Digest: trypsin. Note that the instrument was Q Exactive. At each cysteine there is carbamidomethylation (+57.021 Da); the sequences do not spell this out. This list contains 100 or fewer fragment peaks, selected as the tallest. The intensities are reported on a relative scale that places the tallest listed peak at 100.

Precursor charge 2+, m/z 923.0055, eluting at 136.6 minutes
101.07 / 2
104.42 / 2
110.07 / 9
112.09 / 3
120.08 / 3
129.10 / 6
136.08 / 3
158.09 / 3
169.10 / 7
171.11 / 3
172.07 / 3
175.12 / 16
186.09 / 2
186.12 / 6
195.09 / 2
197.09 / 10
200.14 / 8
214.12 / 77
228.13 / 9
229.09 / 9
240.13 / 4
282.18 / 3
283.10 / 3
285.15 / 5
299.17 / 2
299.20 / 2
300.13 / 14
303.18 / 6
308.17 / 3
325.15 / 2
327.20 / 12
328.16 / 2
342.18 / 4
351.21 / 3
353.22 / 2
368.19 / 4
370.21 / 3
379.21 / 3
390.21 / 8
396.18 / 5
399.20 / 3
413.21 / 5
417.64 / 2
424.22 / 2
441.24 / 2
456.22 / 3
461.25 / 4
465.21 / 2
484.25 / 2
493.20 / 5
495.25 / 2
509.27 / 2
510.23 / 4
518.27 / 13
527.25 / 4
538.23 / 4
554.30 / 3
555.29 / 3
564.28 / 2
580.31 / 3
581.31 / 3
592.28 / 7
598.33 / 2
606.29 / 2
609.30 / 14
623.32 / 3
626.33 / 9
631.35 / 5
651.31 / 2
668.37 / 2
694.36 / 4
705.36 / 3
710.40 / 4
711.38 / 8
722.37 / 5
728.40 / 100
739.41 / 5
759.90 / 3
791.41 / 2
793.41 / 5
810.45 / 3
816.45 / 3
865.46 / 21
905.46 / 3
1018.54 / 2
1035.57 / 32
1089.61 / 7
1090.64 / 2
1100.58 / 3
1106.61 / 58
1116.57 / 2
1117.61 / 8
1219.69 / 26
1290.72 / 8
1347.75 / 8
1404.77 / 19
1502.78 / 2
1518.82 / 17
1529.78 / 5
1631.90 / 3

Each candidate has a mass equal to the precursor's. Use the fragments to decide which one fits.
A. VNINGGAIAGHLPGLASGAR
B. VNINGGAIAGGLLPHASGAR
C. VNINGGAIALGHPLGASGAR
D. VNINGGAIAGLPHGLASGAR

It is C, VNINGGAIALGHPLGASGAR. How many b and y ions match? 24 for A, 22 for B, 26 for C and 24 for D.

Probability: 0.99
Ion assignments:
110.07: imm(H)
112.09: imm(R-NH3)
158.09: y1-NH3
171.11: LG internal
172.07: NG internal
175.12: y1
186.09: GGA internal
186.12: a2
195.09: GH internal
197.09: b2-NH3
200.14: NI-CO internal
214.12: b2
228.13: NI internal
229.09: NGG internal
285.15: ING internal
299.17: GGAI internal
299.20: a3
300.13: NGGA internal
303.18: y3
308.17: LGH internal
327.20: b3
342.18: NIN internal
379.21: ALGH internal
390.21: y4
399.20: NING internal
424.22: b4-NH3
441.24: b4
461.25: y5
518.27: y6
555.29: b6
609.30: b7-NH3
626.33: b7
631.35: y7
710.40: y8-H2O
711.38: y8-NH3
728.40: y8
739.41: b8
759.90: y17²⁺
793.41: b9-NH3
810.45: b9
816.45: y18²⁺
865.46: y9
905.46: y10-NH3
1018.54: y11-NH3
1035.57: y11
1100.58: b12-NH3
1106.61: y12
1117.61: b12
1219.69: y13
1290.72: y14
1347.75: y15
1404.77: y16
1518.82: y17
1631.90: y18